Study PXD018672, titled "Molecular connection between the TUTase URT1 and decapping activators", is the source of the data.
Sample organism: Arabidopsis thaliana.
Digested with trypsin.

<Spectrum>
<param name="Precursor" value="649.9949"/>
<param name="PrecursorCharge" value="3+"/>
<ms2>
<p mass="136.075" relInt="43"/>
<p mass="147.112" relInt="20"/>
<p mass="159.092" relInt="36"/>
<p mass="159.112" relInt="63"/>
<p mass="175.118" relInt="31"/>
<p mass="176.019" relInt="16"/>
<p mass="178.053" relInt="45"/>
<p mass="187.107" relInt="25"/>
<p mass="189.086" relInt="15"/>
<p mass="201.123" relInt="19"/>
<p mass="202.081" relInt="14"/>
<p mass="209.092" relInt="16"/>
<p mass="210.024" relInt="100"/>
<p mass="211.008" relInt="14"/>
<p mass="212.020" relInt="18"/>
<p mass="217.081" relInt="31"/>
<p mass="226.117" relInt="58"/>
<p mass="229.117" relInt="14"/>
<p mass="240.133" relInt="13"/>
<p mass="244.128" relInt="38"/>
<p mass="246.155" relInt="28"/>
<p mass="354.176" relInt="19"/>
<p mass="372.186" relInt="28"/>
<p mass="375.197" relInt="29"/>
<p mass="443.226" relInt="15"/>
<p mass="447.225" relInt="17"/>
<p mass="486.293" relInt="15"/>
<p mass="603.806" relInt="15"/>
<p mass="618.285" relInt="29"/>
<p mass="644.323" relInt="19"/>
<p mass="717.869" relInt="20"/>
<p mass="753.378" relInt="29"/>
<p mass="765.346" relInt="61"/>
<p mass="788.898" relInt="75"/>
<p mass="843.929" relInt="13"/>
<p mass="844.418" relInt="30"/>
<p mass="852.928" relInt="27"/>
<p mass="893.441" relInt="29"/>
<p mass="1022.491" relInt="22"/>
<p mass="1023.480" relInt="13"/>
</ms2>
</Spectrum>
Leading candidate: DKQAALDALEKFQDEAR
Est. probability: 99%
Could also be: none in contention
Mods: none
Molecular formula: C83H134N24O30
Calculated mass: 1946.9698 Da
Precursor error: -3.5 ppm
Cleavages seen: 11 of 16
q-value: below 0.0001
Observed mass: 1946.963 Da
Annotated peaks: 175.118 [y1], 201.123 [internal LD-CO], 226.117 [b2-H2O], 229.117 [internal LD], 244.128 [b2], 246.155 [y2], 354.176 [b3-H2O], 372.186 [b3], 375.197 [y3], 443.226 [b4], 447.225 [y7 2+], 603.806 [y10 2+], 618.285 [y5], 644.323 [parent-NH3 3+], 753.378 [y13 2+], 765.346 [y6], 788.898 [y14 2+], 843.929 [y15-H2O 2+], 844.418 [y15-NH3 2+], 852.928 [y15 2+], 893.441 [y7], 1022.491 [y8]